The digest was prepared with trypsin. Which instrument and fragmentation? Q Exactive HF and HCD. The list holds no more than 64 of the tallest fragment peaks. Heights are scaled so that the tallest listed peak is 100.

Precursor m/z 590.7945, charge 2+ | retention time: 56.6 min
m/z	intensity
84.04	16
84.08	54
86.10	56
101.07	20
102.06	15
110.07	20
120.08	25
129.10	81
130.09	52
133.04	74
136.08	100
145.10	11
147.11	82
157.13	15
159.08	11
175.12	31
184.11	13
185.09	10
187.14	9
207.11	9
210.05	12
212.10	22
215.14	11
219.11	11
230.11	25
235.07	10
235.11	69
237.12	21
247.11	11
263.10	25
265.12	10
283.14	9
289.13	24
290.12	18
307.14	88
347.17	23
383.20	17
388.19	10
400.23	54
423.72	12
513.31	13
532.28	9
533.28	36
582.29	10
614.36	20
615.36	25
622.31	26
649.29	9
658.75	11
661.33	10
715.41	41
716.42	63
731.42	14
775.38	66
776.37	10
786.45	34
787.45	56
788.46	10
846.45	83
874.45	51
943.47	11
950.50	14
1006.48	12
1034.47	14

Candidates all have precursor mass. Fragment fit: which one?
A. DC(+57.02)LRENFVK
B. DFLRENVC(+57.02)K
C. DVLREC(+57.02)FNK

Result: B, DFLRENVC(+57.02)K. b and y ion matches: 3 for A, 11 for B and 3 for C.

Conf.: secure, 99%
Peak assignments:
immonium E-H2O: 84.04
immonium K-NH3: 84.08
immonium L/I: 86.10
immonium E: 102.06
immonium F: 120.08
y1-H2O: 129.10
y1-NH3: 130.09
immonium C(cam): 133.04
y1: 147.11
a2: 235.11
b2: 263.10
y2-H2O: 289.13
y2-NH3: 290.12
y2: 307.14
b6(2+): 388.19
b4: 532.28
y8(2+): 533.28
p-NH3(2+): 582.29
y5: 649.29
b5: 661.33
b6: 775.38
a7: 846.45
b7: 874.45
a8: 1006.48
b8: 1034.47